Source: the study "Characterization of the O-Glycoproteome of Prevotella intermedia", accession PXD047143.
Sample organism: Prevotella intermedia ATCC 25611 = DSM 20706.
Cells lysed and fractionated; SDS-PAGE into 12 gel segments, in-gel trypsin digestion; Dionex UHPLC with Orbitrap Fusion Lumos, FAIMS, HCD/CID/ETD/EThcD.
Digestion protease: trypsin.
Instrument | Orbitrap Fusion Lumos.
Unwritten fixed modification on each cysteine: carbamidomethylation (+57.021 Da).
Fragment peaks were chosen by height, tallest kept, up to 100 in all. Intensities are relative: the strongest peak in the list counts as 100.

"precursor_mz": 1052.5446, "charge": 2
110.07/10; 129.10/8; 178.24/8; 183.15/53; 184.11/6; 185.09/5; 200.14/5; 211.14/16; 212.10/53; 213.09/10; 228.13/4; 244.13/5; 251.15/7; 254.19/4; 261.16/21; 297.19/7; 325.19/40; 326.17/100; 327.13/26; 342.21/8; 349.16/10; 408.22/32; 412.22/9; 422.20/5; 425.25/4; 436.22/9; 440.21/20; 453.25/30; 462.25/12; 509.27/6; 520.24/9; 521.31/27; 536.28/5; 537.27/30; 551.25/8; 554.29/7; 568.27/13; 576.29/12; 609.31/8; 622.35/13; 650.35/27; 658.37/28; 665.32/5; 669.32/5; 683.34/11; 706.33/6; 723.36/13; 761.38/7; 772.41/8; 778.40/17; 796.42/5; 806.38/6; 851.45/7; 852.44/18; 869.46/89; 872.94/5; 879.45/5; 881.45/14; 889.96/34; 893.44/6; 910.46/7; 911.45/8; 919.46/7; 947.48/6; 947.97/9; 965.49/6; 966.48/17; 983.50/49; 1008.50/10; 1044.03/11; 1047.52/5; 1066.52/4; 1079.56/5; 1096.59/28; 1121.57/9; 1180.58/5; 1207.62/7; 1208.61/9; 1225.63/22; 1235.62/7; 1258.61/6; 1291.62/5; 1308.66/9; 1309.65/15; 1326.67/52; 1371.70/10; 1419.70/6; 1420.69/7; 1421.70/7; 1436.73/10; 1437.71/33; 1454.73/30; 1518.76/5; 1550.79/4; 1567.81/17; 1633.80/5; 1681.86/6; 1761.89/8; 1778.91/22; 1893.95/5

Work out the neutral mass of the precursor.
2103.075 Da, obtained as 2 × (m/z − 1.00728).

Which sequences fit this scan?
1. PIDPNLQTEINPNHLFNK (near certain)

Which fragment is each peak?
110.07 = H immonium | 129.10 = y1-H2O | 183.15 = a2 | 184.11 = int. PN-CO | 185.09 = int. DP-CO | 200.14 = int. NL-CO | 211.14 = b2 | 212.10 = int. PN | 213.09 = int. DP | 228.13 = int. NL | 244.13 = y2-NH3 | 251.15 = int. HL | 261.16 = y2 | 325.19 = int. PNL | 326.17 = b3 | 327.13 = int. DPN | 349.16 = int. PNH | 408.22 = y3 | 440.21 = int. IDPN | 453.25 = int. PNLQ | 462.25 = int. PNHL | 509.27 = a5 | 520.24 = b5-NH3 | 521.31 = y4 | 537.27 = b5 | 554.29 = int. PNLQT | 609.31 = int. PNHLF | 622.35 = a6 | 650.35 = b6 | 658.37 = y5 | 683.34 = int. PNLQTE | 723.36 = int. PNHLFN | 761.38 = b7-NH3 | 772.41 = y6 | 778.40 = b7 | 852.44 = y7-NH3 | 869.46 = y7 | 879.45 = b8 | 881.45 = y15-NH3^2 | 889.96 = y15^2 | 947.48 = y16^2 | 947.97 = y16^2 M+1 | 966.48 = y8-NH3 | 983.50 = y8 | 1008.50 = b9 | 1044.03 = precursor-NH3^2 | 1079.56 = y9-NH3 | 1096.59 = y9 | 1121.57 = b10 | 1207.62 = y10-H2O | 1208.61 = y10-NH3 | 1225.63 = y10 | 1235.62 = b11 | 1308.66 = y11-H2O | 1309.65 = y11-NH3 | 1326.67 = y11 | 1436.73 = y12-H2O | 1437.71 = y12-NH3 | 1454.73 = y12 | 1550.79 = y13-NH3 | 1567.81 = y13 | 1681.86 = y14 | 1761.89 = y15-NH3 | 1778.91 = y15 | 1893.95 = y16

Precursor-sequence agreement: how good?
Expected m/z 1052.5447; deviation -0.1 ppm.

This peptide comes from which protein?
RagB/SusD family nutrient uptake outer membrane protein (CTM46_03475, A0A2D3LMG8), residues 35 to 52; number of other genes with the same peptide: 5.

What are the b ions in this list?
b2, b3, b5, b6, b7, b8, b9, b10 and b11.